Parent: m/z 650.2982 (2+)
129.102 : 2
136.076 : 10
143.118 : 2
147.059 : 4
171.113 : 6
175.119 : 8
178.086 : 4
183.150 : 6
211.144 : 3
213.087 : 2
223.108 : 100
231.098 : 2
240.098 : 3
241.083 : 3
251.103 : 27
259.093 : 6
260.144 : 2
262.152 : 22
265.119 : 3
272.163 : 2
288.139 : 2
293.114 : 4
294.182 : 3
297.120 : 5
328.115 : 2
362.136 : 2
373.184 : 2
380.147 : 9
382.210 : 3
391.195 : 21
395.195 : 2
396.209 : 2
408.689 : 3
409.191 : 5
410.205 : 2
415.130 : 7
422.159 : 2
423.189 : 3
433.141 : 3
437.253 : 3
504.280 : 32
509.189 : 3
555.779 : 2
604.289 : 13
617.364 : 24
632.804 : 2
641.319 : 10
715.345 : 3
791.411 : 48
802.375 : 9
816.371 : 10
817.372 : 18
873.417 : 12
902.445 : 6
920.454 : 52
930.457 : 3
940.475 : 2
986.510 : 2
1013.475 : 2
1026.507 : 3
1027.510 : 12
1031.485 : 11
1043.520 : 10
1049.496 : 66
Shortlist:
1) SYEEC(+71.04)IIESR (high)
Modified residues: propionamide on C5
Chemical formula: C54H86N14O21S
Mass error: +0.4 ppm
Share of listed intensity explained: 73%
Protein: Cation-independent mannose-6-phosphate receptor (IGF2R, P11717)
Location: 1913-1922
Species: Homo sapiens
Observed mass: 1298.582 Da
Ion assignments: 136.076 Y immonium; 175.119 y1; 223.108 a2; 231.098 int. EE-CO; 241.083 int. EE-H2O; 251.103 b2; 259.093 int. EE; 260.144 int. C(+71.04)I-CO; 262.152 y2; 265.119 int. YE-CO; 288.139 int. C(+71.04)I; 293.114 int. YE; 362.136 b3-H2O; 373.184 y3-H2O; 380.147 b3; 391.195 y3; 396.209 y6++; 415.130 int. EEC(+71.04)-H2O; 422.159 int. YEE; 433.141 int. EEC(+71.04); 504.280 y4; 509.189 b4; 617.364 y5; 791.411 y6; 902.445 y7-H2O; 920.454 y7; 1031.485 y8-H2O; 1049.496 y8

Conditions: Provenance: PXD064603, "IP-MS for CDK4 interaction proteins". The sample was prepared from Homo sapiens. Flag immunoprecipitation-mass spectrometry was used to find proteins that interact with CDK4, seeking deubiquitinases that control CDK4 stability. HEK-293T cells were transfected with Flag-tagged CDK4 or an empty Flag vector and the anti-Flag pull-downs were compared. The sample: strain: HEK-293T; material: cells; genotype: Flag empty vector; treatment: anti-Flag immunoprecipitation; time: 48 h after transfection; extract: Flag M2-agarose pull-down, SDS-PAGE. The peptides result from digestion with trypsin. Tandem mass spectra were obtained on Orbitrap Fusion Lumos by means of HCD fragmentation.